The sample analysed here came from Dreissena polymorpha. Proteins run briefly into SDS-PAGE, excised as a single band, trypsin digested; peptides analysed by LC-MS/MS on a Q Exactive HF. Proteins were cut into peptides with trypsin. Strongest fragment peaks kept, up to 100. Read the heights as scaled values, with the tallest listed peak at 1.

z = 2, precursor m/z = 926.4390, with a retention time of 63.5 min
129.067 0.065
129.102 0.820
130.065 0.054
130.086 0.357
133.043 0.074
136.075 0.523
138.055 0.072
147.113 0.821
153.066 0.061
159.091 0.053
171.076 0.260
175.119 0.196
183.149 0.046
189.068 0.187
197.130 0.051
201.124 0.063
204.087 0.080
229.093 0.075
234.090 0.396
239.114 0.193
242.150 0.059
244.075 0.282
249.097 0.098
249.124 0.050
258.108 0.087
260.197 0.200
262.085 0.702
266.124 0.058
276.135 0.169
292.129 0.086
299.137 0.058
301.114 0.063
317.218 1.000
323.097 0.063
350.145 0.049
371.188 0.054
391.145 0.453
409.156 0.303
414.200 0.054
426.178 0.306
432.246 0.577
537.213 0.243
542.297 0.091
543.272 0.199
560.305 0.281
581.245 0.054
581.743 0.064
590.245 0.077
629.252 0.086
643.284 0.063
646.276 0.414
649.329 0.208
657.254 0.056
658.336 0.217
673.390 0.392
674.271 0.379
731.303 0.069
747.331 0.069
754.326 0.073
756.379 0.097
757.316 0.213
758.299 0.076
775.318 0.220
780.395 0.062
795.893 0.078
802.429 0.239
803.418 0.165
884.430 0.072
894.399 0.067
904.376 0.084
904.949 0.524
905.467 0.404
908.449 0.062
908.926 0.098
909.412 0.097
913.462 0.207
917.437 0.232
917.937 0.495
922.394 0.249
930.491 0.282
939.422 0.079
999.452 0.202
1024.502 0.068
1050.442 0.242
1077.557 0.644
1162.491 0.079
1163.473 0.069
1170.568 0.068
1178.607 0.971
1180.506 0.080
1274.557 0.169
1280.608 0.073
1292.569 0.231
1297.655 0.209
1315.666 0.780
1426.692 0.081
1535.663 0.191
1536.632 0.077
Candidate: C[+57.0215]TFQHTFQELQDGLK
Estimated confidence: 0.99
Other contenders: none
Modified residues: carbamidomethylation on C1 | Elemental formula: C81H122N22O26S | Monoisotopic mass: 1850.8621 Da | Precursor mass error: +0.7 ppm | Matched intensity: 75% | Cleavages seen: 13 of 14 | Species: Dreissena polymorpha | Observed mass: 1850.863 Da | Order not shown by the fragments: C1-T2
Peak assignments: 147.11 y1, 260.20 y2, 317.22 y3, 432.25 y4, 560.31 y5, 673.39 y6, 802.43 y7, 930.49 y8, 1077.56 y9, 1178.61 y10, 1315.67 y11, 658.34 y11^2, 795.89 y13^2, 262.09 b2, 409.16 b3, 537.21 b4, 674.27 b5, 775.32 b6, 922.39 b7, 1050.44 b8, 590.25 b9^2, 1292.57 b10, 1535.66 b12, 129.10 y1-H2O, 130.09 y1-NH3, 542.30 y5-H2O, 543.27 y5-NH3, 913.46 y8-NH3, 1297.66 y11-H2O, 649.33 y11-H2O^2, 1426.69 y12-NH3, 244.08 b2-H2O, 391.15 b3-H2O, 657.25 b5-NH3, 757.32 b6-H2O, 758.30 b6-NH3, 904.38 b7-H2O, 581.25 b9-H2O^2, 581.74 b9-NH3^2, 1274.56 b10-H2O, 133.04 a1, 234.09 a2, 646.28 a5, 894.40 a7, 917.44 precursor-H2O^2, 917.94 precursor-NH3^2, 239.11 internal HT, 242.15 internal LQ, 249.12 internal TF, 258.11 internal QE, 266.12 internal QH, 276.14 internal FQ, 301.11 internal QDG, 414.20 internal LQDG